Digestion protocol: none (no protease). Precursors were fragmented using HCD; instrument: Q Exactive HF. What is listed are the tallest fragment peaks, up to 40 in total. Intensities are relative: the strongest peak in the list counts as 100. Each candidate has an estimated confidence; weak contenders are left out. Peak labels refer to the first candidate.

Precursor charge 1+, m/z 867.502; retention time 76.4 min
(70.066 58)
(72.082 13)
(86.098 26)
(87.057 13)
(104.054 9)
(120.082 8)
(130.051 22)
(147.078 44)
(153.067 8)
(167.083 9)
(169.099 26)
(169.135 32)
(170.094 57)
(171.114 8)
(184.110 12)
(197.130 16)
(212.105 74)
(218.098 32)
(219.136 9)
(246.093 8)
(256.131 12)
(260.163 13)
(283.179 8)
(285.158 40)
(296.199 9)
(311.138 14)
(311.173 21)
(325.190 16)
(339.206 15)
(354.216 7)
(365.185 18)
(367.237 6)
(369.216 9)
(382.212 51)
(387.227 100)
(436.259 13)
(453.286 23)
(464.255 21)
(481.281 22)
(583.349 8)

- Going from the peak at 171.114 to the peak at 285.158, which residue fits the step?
  The step is 114.044; asparagine (N) has residue mass 114.043 and matches it.

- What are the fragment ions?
  y2: 219.14
y4: 387.23
y6: 583.35
b2: 171.11
b3: 285.16
b4: 382.21
b5: 481.28
y4-H2O: 369.22
b4-NH3: 365.19
b5-NH3: 464.26
a4: 354.22
a5: 453.29
int PA: 169.10
int PV-CO: 169.14
int NP-CO: 184.11
int PV: 197.13
int NP: 212.11
int PAS: 256.13
int NPV: 311.17
imm. P: 70.07
imm. V: 72.08
imm. L/I: 86.10
imm. N: 87.06

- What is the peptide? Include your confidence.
  1. VANPVPASL	0.99

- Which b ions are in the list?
  b2, b3, b4 and b5.

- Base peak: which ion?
  What appears at m/z 387.227 is y4, namely the last 4 residues (PASL), charge 1+.

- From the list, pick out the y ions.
  y2, y4 and y6.